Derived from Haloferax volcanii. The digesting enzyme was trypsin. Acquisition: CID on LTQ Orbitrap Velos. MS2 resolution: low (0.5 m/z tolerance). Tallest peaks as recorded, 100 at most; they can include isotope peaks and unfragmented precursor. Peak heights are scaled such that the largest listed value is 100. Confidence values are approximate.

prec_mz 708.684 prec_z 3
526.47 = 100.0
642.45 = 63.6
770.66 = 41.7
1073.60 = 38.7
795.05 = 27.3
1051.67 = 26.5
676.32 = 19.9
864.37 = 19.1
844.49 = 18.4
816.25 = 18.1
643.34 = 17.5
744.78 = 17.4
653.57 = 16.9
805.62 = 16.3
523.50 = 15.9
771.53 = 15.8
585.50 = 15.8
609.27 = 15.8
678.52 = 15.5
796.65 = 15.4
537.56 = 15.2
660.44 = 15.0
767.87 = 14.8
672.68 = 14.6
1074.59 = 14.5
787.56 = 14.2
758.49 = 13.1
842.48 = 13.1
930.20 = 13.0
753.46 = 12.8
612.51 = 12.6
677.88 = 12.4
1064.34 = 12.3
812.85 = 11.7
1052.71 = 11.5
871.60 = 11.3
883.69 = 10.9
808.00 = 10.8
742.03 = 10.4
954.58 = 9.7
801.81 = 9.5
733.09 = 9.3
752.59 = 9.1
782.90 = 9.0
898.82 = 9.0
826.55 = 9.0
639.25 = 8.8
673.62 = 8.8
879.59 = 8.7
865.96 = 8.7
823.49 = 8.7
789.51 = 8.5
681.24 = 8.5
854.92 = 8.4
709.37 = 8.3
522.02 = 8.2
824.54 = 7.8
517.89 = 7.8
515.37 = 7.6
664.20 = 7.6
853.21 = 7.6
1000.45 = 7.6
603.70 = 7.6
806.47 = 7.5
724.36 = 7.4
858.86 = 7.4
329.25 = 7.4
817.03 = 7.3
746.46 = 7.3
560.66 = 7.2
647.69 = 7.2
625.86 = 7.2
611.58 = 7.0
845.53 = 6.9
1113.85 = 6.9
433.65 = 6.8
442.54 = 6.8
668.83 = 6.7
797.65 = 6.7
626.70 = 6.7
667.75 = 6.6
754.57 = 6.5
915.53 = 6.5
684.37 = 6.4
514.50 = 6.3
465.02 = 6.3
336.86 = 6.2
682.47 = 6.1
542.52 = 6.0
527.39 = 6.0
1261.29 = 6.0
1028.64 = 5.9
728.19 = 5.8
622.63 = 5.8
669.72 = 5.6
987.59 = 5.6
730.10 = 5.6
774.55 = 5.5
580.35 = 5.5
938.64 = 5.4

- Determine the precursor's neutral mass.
  Computed: 2123.030 Da. Method: (m/z − 1.00728) × 3.

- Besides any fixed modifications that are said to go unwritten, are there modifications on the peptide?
  No, nothing to report.

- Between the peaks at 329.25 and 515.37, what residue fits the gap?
  With a residue mass of 186.08, tryptophan (W) matches the gap of 186.12.

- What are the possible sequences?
    IKSWPSDDGSPALQGFAGYK (prob. 0.99)

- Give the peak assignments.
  {"585.50": "y5+", "642.45": "y6+", "883.69": "y8+", "954.58": "y9+", "1051.67": "y10+", "526.47": "y10++", "805.62": "y16++", "329.25": "b3+", "515.37": "b4+", "1073.60": "b10+", "537.56": "b10++", "677.88": "b13++", "742.03": "b14++", "770.66": "b15++", "879.59": "b17++", "753.46": "y7-NH3+", "733.09": "b14-H2O++", "612.51": "b5+ or b12-H2O++", "643.34": "y6+ isotope", "754.57": "y7-NH3+ isotope", "1052.71": "y10+ isotope", "1074.59": "b10+ isotope"}

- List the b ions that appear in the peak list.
  b3, b4, b10, b13, b14, b15 and b17.

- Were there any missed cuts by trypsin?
  The peptide has 1, after K2.